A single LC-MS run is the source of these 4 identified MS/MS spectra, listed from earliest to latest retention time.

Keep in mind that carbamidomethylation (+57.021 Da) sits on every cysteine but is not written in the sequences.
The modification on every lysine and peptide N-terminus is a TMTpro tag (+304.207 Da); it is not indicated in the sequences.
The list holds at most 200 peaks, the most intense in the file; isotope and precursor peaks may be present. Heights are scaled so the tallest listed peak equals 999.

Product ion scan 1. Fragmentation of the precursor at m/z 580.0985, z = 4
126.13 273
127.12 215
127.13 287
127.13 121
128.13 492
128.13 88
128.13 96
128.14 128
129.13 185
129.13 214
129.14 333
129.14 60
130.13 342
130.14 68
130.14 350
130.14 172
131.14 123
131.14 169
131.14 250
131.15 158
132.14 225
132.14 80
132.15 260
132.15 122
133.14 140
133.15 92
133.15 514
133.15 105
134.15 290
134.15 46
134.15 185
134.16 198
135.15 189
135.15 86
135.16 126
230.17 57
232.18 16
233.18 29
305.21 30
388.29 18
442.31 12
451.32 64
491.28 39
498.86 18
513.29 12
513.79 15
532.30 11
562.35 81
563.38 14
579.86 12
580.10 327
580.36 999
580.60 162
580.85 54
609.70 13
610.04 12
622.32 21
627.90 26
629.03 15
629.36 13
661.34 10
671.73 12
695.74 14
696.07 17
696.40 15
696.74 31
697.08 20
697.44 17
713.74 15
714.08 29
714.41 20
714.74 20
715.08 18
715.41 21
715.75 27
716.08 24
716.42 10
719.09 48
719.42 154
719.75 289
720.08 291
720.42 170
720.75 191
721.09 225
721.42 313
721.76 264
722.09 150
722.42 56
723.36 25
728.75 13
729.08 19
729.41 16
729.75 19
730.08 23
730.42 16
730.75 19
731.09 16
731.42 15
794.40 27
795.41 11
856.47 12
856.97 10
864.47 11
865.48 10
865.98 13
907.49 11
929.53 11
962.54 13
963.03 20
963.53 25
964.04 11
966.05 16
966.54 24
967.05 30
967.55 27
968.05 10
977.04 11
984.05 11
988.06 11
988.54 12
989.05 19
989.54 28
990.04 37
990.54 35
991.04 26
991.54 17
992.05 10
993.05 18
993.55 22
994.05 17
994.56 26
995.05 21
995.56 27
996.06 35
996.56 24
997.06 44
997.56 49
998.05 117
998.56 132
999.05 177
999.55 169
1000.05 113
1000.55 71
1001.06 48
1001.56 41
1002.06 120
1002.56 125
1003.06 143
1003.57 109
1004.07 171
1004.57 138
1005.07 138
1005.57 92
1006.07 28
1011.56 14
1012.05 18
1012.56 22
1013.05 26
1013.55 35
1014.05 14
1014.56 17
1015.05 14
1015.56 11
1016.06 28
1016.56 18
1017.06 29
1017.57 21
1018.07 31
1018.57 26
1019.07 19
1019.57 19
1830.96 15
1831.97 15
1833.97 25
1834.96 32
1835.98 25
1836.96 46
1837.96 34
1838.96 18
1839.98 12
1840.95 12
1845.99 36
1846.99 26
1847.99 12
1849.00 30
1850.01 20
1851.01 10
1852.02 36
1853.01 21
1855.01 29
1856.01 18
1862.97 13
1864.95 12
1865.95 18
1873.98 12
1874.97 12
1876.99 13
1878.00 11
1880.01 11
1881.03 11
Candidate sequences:
1. GEMTALREELKK (good)
Modifications: only the fixed ones
Calculated mass: 2316.3657 Da
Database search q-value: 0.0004
Source protein: Cytoplasmic dynein 1 heavy chain 1 (DYNC1H1, Q14204)
Measured neutral mass: 2316.365 Da
Assignments: 451.32: y1, 442.31: y2(2+), 498.86: y3(2+), 563.38: y4(2+), 627.90: y5(2+), 609.70: y10(3+), 491.28: b2, 622.32: b3, 723.36: b4, 794.40: b5, 907.49: b6, 532.30: b7(2+), 661.34: b9(2+), 697.44: y6-NH3(2+), 580.10: precursor(4+), 305.21: tag ion, 126.13: reporter ion, 127.12: reporter ion, 127.13: reporter ion, 127.13: reporter ion, 128.13: reporter ion, 128.13: reporter ion, 128.13: reporter ion, 128.14: reporter ion, 129.13: reporter ion, 129.13: reporter ion, 129.14: reporter ion, 129.14: reporter ion, 130.13: reporter ion, 130.14: reporter ion, 130.14: reporter ion, 130.14: reporter ion, 131.14: reporter ion, 131.14: reporter ion, 131.14: reporter ion, 131.15: reporter ion, 132.14: reporter ion, 132.14: reporter ion, 132.15: reporter ion, 132.15: reporter ion, 133.14: reporter ion, 133.15: reporter ion, 133.15: reporter ion, 133.15: reporter ion, 134.15: reporter ion, 134.15: reporter ion, 134.15: reporter ion, 134.16: reporter ion, 135.15: reporter ion, 135.15: reporter ion, 135.16: reporter ion, 610.04: y10(3+)+i, 795.41: b5+i

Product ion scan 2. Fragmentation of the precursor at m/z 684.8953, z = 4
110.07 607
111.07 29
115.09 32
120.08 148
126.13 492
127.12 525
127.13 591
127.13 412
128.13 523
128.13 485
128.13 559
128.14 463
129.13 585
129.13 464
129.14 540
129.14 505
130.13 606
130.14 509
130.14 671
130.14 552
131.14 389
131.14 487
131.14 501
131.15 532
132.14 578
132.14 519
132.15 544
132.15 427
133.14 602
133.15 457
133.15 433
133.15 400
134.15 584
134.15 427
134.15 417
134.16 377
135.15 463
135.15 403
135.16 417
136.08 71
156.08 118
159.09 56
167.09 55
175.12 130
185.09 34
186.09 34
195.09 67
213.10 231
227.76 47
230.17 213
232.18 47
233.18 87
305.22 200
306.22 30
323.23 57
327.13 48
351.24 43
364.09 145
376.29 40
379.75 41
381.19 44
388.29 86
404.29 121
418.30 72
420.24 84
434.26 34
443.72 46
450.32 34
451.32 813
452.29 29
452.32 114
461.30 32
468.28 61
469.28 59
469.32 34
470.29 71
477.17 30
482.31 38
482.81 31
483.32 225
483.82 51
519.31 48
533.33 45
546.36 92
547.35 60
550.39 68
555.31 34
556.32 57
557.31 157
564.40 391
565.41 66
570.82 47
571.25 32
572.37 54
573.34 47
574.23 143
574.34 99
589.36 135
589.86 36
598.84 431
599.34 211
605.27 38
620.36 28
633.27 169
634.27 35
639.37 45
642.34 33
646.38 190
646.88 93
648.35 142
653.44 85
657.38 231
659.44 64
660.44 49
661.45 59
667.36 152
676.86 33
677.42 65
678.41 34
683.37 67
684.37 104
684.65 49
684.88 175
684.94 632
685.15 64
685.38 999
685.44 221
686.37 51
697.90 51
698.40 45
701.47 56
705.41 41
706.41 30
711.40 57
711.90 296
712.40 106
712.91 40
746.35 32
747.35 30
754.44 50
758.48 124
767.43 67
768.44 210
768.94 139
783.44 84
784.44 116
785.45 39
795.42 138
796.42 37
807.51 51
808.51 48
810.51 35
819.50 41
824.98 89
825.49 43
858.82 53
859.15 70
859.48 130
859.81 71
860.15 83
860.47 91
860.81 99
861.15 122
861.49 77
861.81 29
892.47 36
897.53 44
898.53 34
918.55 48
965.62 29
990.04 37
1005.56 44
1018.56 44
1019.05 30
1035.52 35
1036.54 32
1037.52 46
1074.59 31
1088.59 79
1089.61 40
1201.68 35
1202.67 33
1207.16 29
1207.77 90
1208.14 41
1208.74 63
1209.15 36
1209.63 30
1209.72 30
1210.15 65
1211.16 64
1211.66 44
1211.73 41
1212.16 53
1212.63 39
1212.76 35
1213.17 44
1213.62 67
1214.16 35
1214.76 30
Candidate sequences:
1. DLKPDNMLISNEGHIK (firm)
Modifications: only the fixed ones
Calculated mass: 2735.5462 Da
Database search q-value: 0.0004
Source protein: Serine/threonine-protein kinase greatwall (MASTL, Q96GX5)
Measured neutral mass: 2735.552 Da
Assignments: 451.32: y1, 564.40: y2, 701.47: y3, 351.24: y3(2+), 758.48: y4, 379.75: y4(2+), 1088.59: y7, 1201.68: y8, 420.24: b1, 533.33: b2, 965.62: b3, 483.32: b3(2+), 589.36: b5(2+), 646.38: b6(2+), 711.90: b7(2+), 768.44: b8(2+), 824.98: b9(2+), 990.04: b12(2+), 1018.56: b13(2+), 327.13: PDN internal, 571.25: PDNML internal, 110.07: immonium H, 305.22: tag ion, 126.13: reporter ion, 127.12: reporter ion, 127.13: reporter ion, 127.13: reporter ion, 128.13: reporter ion, 128.13: reporter ion, 128.13: reporter ion, 128.14: reporter ion, 129.13: reporter ion, 129.13: reporter ion, 129.14: reporter ion, 129.14: reporter ion, 130.13: reporter ion, 130.14: reporter ion, 130.14: reporter ion, 130.14: reporter ion, 131.14: reporter ion, 131.14: reporter ion, 131.14: reporter ion, 131.15: reporter ion, 132.14: reporter ion, 132.14: reporter ion, 132.15: reporter ion, 132.15: reporter ion, 133.14: reporter ion, 133.15: reporter ion, 133.15: reporter ion, 133.15: reporter ion, 134.15: reporter ion, 134.15: reporter ion, 134.15: reporter ion, 134.16: reporter ion, 135.15: reporter ion, 135.15: reporter ion, 135.16: reporter ion, 111.07: immonium H+i, 306.22: tag ion+i, 452.32: y1+i, 483.82: b3(2+)+i, 565.41: y2+i, 646.88: b6(2+)+i, 712.40: b7(2+)+i, 712.91: b7(2+)+2i, 768.94: b8(2+)+i, 825.49: b9(2+)+i, 1019.05: b13(2+)+i

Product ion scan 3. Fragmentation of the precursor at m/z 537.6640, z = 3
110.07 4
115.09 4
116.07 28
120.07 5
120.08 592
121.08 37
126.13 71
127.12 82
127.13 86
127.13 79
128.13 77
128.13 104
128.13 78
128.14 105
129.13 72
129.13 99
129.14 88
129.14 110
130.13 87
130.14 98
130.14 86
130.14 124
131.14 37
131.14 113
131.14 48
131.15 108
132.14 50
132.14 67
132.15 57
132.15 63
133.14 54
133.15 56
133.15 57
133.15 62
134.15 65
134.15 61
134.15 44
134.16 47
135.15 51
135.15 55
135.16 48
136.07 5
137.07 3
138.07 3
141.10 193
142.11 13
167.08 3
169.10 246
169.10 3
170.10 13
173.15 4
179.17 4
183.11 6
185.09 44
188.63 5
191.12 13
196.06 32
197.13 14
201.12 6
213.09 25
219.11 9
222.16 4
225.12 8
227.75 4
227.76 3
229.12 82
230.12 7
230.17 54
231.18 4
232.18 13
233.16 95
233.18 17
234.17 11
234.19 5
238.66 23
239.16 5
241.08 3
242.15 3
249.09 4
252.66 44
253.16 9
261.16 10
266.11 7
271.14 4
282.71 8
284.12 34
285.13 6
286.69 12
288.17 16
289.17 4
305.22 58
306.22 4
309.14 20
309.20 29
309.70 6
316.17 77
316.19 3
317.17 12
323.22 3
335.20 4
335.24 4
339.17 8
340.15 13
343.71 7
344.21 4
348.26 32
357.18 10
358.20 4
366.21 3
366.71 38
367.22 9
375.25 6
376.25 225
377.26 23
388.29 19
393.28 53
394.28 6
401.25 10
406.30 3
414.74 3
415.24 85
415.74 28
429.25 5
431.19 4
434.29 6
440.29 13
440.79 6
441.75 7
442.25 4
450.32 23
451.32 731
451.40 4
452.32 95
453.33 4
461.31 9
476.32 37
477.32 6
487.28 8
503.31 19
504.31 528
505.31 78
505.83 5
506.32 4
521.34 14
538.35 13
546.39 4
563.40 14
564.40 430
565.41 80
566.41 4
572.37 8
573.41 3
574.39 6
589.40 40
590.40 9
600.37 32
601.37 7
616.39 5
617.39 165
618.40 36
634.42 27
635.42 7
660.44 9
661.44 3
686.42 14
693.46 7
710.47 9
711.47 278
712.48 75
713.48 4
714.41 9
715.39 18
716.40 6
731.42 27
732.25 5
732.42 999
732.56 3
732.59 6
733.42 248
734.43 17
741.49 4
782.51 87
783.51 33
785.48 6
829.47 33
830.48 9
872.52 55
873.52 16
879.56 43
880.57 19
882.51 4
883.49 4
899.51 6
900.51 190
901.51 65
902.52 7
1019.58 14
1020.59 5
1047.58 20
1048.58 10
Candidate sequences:
1. AQLDPAFIK (firm)
Modifications: only the fixed ones
Calculated mass: 1609.9689 Da
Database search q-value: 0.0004
Source protein: 3-mercaptopyruvate sulfurtransferase (MPST, P25325)
Measured neutral mass: 1609.970 Da
Assignments: 451.32: y1, 564.40: y2, 282.71: y2(2+), 711.47: y3, 782.51: y4, 879.56: y5, 440.29: y5(2+), 376.25: b1, 504.31: b2, 617.39: b3, 732.42: b4, 829.47: b5, 900.51: b6, 1047.58: b7, 434.29: y1-NH3, 546.39: y2-H2O, 693.46: y3-H2O, 487.28: b2-NH3, 600.37: b3-NH3, 714.41: b4-H2O, 715.39: b4-NH3, 883.49: b6-NH3, 348.26: a1, 476.32: a2, 589.40: a3, 872.52: a6, 1019.58: a7, 141.10: PA-CO internal, 169.10: PA internal, 185.09: DP-CO internal, 191.12: AF-CO internal, 201.12: LD-CO internal, 213.09: DP internal, 219.11: AF internal, 229.12: LD internal, 233.16: FI-CO internal, 242.15: QL internal, 261.16: FI internal, 284.12: DPA internal, 316.17: PAF internal, 357.18: QLD internal, 429.25: PAFI internal, 431.19: DPAF internal, 120.08: immonium F, 305.22: tag ion, 126.13: reporter ion, 127.12: reporter ion, 127.13: reporter ion, 127.13: reporter ion, 128.13: reporter ion, 128.13: reporter ion, 128.13: reporter ion, 128.14: reporter ion, 129.13: reporter ion, 129.13: reporter ion, 129.14: reporter ion, 129.14: reporter ion, 130.13: reporter ion, 130.14: reporter ion, 130.14: reporter ion, 130.14: reporter ion, 131.14: reporter ion, 131.14: reporter ion, 131.14: reporter ion, 131.15: reporter ion, 132.14: reporter ion, 132.14: reporter ion, 132.15: reporter ion, 132.15: reporter ion, 133.14: reporter ion, 133.15: reporter ion, 133.15: reporter ion, 133.15: reporter ion, 134.15: reporter ion, 134.15: reporter ion, 134.15: reporter ion, 134.16: reporter ion, 135.15: reporter ion, 135.15: reporter ion, 135.16: reporter ion, 121.08: immonium F+i, 142.11: PA-CO internal+i, 170.10: PA internal+i, 230.12: LD internal+i, 234.17: FI-CO internal+i, 285.13: DPA internal+i, 306.22: tag ion+i, 317.17: PAF internal+i, 377.26: b1+i, 440.79: y5(2+)+i, 452.32: y1+i, 453.33: y1+2i, 477.32: a2+i, 505.31: b2+i, 506.32: b2+2i, 565.41: y2+i, 566.41: y2+2i, 590.40: a3+i, 601.37: b3-NH3+i, 618.40: b3+i, 712.48: y3+i, 713.48: y3+2i, 716.40: b4-NH3+i, 733.42: b4+i, 734.43: b4+2i, 783.51: y4+i, 830.48: b5+i, 873.52: a6+i, 880.57: y5+i, 901.51: b6+i, 902.52: b6+2i, 1020.59: a7+i, 1048.58: b7+i

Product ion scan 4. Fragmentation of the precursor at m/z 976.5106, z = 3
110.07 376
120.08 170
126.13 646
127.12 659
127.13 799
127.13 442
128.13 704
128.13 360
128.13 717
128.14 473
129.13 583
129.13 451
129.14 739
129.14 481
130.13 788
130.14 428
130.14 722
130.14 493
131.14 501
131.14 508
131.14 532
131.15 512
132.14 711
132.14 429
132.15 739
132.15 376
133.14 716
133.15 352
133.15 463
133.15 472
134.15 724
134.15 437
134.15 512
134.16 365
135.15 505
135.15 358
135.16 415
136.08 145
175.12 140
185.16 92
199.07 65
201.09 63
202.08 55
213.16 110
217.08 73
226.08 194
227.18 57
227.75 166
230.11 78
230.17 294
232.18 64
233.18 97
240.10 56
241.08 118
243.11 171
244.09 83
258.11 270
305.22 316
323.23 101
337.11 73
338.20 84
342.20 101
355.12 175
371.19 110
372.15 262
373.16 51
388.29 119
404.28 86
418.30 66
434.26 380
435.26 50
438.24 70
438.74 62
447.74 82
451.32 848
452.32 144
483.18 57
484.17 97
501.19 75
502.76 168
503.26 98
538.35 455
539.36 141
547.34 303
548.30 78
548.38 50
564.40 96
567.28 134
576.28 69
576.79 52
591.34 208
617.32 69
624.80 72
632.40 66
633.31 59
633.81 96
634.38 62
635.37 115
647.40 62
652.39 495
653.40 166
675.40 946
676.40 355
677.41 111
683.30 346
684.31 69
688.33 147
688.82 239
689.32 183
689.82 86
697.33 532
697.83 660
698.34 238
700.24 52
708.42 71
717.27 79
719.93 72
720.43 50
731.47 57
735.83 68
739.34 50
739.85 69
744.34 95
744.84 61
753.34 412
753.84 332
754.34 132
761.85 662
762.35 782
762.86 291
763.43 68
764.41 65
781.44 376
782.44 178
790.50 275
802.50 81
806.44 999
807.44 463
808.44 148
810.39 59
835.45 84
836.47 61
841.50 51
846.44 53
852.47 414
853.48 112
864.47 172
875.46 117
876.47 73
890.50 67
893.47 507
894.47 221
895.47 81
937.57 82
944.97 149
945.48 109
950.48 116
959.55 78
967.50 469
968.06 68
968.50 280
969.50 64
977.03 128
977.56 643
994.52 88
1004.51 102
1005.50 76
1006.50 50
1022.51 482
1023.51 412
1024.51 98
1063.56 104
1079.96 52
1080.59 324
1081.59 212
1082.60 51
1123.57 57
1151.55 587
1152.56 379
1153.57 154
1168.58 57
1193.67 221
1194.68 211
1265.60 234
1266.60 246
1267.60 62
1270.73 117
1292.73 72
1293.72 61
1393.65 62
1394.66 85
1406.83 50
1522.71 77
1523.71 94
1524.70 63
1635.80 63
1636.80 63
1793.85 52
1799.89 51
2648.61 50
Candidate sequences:
1. ELQMSEENQELVILDAENSK (firm)
Modifications: only the fixed ones
Calculated mass: 2926.5091 Da
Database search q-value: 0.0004
Source protein: Centromere protein F (CENPF, P49454)
Measured neutral mass: 2926.510 Da
Assignments: 451.32: y1, 538.35: y2, 652.39: y3, 781.44: y4, 852.47: y5, 967.50: y6, 1080.59: y7, 1193.67: y8, 1292.73: y9, 434.26: b1, 547.34: b2, 675.40: b3, 806.44: b4, 893.47: b5, 1022.51: b6, 1151.55: b7, 1265.60: b8, 1393.65: b9, 1522.71: b10, 1635.80: b11, 634.38: y3-H2O, 635.37: y3-NH3, 763.43: y4-H2O, 764.41: y4-NH3, 835.45: y5-NH3, 950.48: y6-NH3, 1063.56: y7-NH3, 875.46: b5-H2O, 1004.51: b6-H2O, 647.40: a3, 994.52: a6, 1123.57: a7, 185.16: LV-CO internal, 199.07: SE-H2O internal, 201.09: AE internal, 202.08: NS internal, 213.16: LV internal, 217.08: SE internal, 226.08: EN-H2O internal, 227.18: IL internal, 230.11: QE-CO internal, 240.10: QE-H2O internal, 243.11: NQ internal, 244.09: EN internal, 258.11: QE internal, 342.20: ELV internal, 371.19: QEL internal, 372.15: ENQ internal, 501.19: EENQ internal, 305.22: tag ion, 126.13: reporter ion, 127.12: reporter ion, 127.13: reporter ion, 127.13: reporter ion, 128.13: reporter ion, 128.13: reporter ion, 128.13: reporter ion, 128.14: reporter ion, 129.13: reporter ion, 129.13: reporter ion, 129.14: reporter ion, 129.14: reporter ion, 130.13: reporter ion, 130.14: reporter ion, 130.14: reporter ion, 130.14: reporter ion, 131.14: reporter ion, 131.14: reporter ion, 131.14: reporter ion, 131.15: reporter ion, 132.14: reporter ion, 132.14: reporter ion, 132.15: reporter ion, 132.15: reporter ion, 133.14: reporter ion, 133.15: reporter ion, 133.15: reporter ion, 133.15: reporter ion, 134.15: reporter ion, 134.15: reporter ion, 134.15: reporter ion, 134.16: reporter ion, 135.15: reporter ion, 135.15: reporter ion, 135.16: reporter ion, 373.16: ENQ internal+i, 435.26: b1+i, 452.32: y1+i, 539.36: y2+i, 653.40: y3+i, 676.40: b3+i, 677.41: b3+2i, 782.44: y4+i, 807.44: b4+i, 808.44: b4+2i, 853.48: y5+i, 876.47: b5-H2O+i, 894.47: b5+i, 895.47: b5+2i, 968.50: y6+i, 1005.50: b6-H2O+i, 1006.50: b6-H2O+2i, 1023.51: b6+i, 1024.51: b6+2i, 1081.59: y7+i, 1152.56: b7+i, 1153.57: b7+2i, 1194.68: y8+i, 1266.60: b8+i, 1267.60: b8+2i, 1293.72: y9+i, 1394.66: b9+i, 1523.71: b10+i, 1524.70: b10+2i, 1636.80: b11+i

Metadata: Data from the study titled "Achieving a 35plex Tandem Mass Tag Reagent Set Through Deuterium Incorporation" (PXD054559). The biological material was derived from Homo sapiens. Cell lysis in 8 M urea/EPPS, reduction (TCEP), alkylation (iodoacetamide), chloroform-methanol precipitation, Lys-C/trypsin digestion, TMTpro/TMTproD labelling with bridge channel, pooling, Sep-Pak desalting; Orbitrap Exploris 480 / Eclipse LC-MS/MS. Sample conditions: material: cells. enzyme=trypsin. The experiment used HCD for fragmentation.